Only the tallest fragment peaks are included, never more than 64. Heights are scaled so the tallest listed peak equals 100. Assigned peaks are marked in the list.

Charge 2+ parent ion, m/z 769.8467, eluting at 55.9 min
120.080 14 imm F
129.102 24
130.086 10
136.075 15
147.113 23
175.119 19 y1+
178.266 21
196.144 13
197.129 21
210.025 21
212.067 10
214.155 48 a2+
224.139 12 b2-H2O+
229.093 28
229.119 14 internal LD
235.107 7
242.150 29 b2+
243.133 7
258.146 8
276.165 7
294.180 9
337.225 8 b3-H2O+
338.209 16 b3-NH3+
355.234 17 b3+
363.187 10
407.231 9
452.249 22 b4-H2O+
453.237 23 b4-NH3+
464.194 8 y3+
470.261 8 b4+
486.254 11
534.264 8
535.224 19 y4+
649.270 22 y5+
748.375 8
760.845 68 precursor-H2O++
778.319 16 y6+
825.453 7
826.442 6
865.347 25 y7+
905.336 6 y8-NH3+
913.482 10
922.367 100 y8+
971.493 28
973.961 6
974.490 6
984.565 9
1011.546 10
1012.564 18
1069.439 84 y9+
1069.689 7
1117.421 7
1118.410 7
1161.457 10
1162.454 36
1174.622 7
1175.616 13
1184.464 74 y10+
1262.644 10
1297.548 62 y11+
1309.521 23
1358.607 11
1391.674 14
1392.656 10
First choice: QLLDFGSENAC[Carbamidomethyl]ER
Reliability: 0.99
Modified residues: carbamidomethylation on C11 | Molecular formula: C63H99N19O24S | Calculated monoisotopic mass: 1537.6831 Da | Mass error: -2.8 ppm | Share of listed intensity explained: 58% | Bonds covered: 10 of 12 | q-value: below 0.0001 | Taxon: Mus musculus | Observed mass: 1537.679 Da | Order taken from the database: Q1-L2, C11-E12

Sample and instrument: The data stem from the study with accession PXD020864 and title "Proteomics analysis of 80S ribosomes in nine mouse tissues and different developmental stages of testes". The sample was prepared from Mus musculus. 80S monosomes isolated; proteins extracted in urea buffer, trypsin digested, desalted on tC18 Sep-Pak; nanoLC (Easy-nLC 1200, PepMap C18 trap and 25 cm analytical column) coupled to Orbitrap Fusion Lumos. The sample was digested using trypsin. Spectra were recorded on Orbitrap Fusion Lumos using HCD fragmentation.